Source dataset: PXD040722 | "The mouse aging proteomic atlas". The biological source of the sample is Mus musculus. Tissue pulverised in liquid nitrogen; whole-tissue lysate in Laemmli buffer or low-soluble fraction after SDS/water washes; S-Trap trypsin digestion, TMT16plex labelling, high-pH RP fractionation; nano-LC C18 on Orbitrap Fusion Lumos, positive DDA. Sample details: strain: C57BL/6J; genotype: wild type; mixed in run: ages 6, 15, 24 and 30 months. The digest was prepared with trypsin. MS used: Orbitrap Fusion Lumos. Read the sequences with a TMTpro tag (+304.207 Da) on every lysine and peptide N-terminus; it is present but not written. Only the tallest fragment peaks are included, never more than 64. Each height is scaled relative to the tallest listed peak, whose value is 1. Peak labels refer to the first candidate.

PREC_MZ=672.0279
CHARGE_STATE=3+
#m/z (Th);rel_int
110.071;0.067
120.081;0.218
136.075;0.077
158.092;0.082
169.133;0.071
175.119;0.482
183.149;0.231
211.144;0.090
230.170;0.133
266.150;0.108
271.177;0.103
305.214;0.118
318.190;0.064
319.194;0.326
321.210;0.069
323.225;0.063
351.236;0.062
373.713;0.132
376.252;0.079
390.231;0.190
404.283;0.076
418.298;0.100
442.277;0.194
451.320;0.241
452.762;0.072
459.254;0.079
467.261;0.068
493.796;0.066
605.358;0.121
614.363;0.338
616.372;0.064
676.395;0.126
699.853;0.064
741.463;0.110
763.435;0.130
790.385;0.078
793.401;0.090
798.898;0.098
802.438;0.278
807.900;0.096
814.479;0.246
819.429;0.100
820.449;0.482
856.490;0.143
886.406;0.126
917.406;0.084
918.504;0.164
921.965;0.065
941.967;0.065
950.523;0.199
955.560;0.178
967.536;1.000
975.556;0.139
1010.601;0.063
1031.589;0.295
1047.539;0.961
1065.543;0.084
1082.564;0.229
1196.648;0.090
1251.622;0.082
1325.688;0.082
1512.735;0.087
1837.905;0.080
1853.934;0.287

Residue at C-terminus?
Arginine, symbol R.

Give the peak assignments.
120.081 immonium F | 158.092 y1-17 | 175.119 y1 | 271.177 y2-17 | 305.214 intact tag | 373.713 y6-17^2 | 616.372 y5 | 699.853 b9^2 | 819.429 b4 | 967.536 y8 | 1047.539 b6 | 1065.543 y9-17 | 1082.564 y9 | 1251.622 b8 | 1512.735 b10

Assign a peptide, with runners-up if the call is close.
NRDELN(deam)GFFNTLIR, 99%

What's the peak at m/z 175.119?
That's y1 at m/z 175.119, in other words the last residue (R), charge 1+.